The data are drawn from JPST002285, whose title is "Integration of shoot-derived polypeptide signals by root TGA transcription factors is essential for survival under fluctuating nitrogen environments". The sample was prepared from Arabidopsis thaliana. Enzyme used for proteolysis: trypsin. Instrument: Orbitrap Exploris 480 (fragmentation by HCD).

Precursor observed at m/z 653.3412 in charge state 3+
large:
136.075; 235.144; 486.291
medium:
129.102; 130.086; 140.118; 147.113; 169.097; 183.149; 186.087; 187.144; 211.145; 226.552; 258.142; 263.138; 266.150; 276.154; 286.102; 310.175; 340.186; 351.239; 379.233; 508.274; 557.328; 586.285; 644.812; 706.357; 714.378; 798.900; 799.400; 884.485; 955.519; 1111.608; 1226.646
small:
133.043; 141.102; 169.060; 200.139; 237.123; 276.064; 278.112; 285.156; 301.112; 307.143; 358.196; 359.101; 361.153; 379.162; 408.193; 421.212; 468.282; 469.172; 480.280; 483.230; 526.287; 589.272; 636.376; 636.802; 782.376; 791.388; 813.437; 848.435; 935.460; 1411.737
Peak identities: y1-18 = 129.102, y1-17 = 130.086, Y immonium = 136.075, y1 = 147.113, a2 = 235.144, b2 = 263.138, int. VGQ = 285.156, int. GQD = 301.112, y2 = 310.175, y3-18 = 421.212, y4 = 586.285, y13^2 = 706.357, y5 = 714.378, y15^2 = 798.900, y15^2 isotope = 799.400, y6 = 813.437, y16^2 = 848.435, y7 = 884.485, y8 = 955.519, y10 = 1111.608, y11 = 1226.646
Ranked matches:
* VYVGQGQDGVAAVKFEYK (99%)
Chemical formula: C90H136N22O27 | Calculated monoisotopic mass: 1956.9945 Da | Matched intensity: 41% | Cleavages seen: 12 of 17 | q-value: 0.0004 | Observed mass: 1957.002 Da | Residues whose order the peaks leave open: V1-Y2, G4-Q5, G6-Q7, G9-V10, F15-E16